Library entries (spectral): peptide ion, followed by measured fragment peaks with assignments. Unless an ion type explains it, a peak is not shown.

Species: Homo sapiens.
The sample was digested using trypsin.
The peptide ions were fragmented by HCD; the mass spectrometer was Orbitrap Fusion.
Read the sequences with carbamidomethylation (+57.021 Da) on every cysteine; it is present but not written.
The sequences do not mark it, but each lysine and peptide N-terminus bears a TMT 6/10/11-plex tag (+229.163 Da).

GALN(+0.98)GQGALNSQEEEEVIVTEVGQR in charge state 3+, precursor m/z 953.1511
{175.1185, 536} [y1]  {230.1695, 1000} [whole tag]  {241.0811, 304} [int EE-H2O]  {259.0915, 276} [int EE]  {358.2270, 273} [b2]
{360.1970, 314} [y3]  {459.2660, 391} [y4]  {471.3122, 418} [b3]  {586.3380, 846} [b4]  {588.3113, 277} [y5]
{643.3564, 299} [b5]  {689.3510, 434} [y6]  {771.4150, 310} [b6]  {788.4247, 757} [y7]  {828.4445, 425} [b7]
{899.4775, 975} [b8]  {901.5084, 877} [y8]  {1000.5784, 406} [y9]  {1012.5624, 637} [b9]  {1126.6050, 413} [b10]
{1129.6179, 313} [y10]  {1258.6528, 238} [y11]  {1387.6952, 217} [y12]
Assignment confidence: 99%

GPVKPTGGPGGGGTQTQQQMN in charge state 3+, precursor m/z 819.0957
{133.0602, 886} [y1]  {212.1019, 273} [int GGP]  {230.1126, 368} [int TQ]  {230.1693, 580} [whole tag]  {257.1233, 378} [int QQ]
{264.1010, 337} [y2]  {287.1919, 154} [b1]  {374.1479, 234} [y3-H2O]  {420.7871, 663} [b4++]  {455.3152, 140} [a3]
{519.8387, 136} [b6++]  {548.3467, 263} [b7++]  {576.8596, 760} [b8++]  {653.8958, 366} [b10++]  {682.4084, 428} [b11++]
{710.9185, 572} [b12++]  {739.4309, 761} [b13++]  {780.9446, 336} [b14-H2O++]  {789.9540, 1000} [b14++]  {840.5786, 516} [b4]
{844.9841, 160} [b15-H2O++]  {853.9822, 797} [b15++]  {895.5045, 313} [b16-H2O++]  {904.5032, 302} [b16++]  {968.5307, 208} [b17++]
{1152.7141, 152} [b8]
Assignment confidence: 99%

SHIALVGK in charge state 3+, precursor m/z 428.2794
{157.1327, 44} [int IA-CO]  {185.1283, 30} [int IA]  {227.6329, 140} [b2++]  {230.1695, 182} [whole tag]  {270.1789, 76} [int LVG]
{284.1757, 254} [b3++]  {317.2010, 126} [b1]  {319.6946, 193} [b4++]  {376.2774, 112} [y1]  {426.2646, 135} [a2]
{433.2962, 631} [y2]  {436.2502, 61} [b2-H2O]  {454.2605, 1000} [b2]  {532.3635, 344} [y3]  {539.3474, 39} [a3]
{567.3437, 92} [b3]  {610.3899, 24} [a4]  {638.3787, 167} [b4]  {645.4501, 148} [y4]  {716.4807, 52} [y5]
{751.4650, 23} [b5]
Assignment confidence: 99%

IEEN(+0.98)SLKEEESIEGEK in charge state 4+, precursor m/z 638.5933
{230.1695, 1000} [whole tag]  {343.2532, 110} [b1]  {376.2745, 831} [y1]  {472.2924, 147} [b2]  {487.3078, 140} [y2-H2O]
{505.3175, 210} [y2]  {562.3372, 748} [y3]  {601.3395, 129} [b3]  {673.3697, 161} [y4-H2O]  {691.3802, 468} [y4]
{701.8943, 186} [b8++]  {716.3632, 295} [b4]  {729.4280, 209} [int LKEE]  {766.4147, 185} [b9++]  {785.3798, 85} [b5-H2O]
{803.3970, 171} [b5]  {830.9349, 293} [b10++]  {865.4470, 324} [b11-H2O++]  {874.4523, 320} [b11++]
Assignment confidence: 99%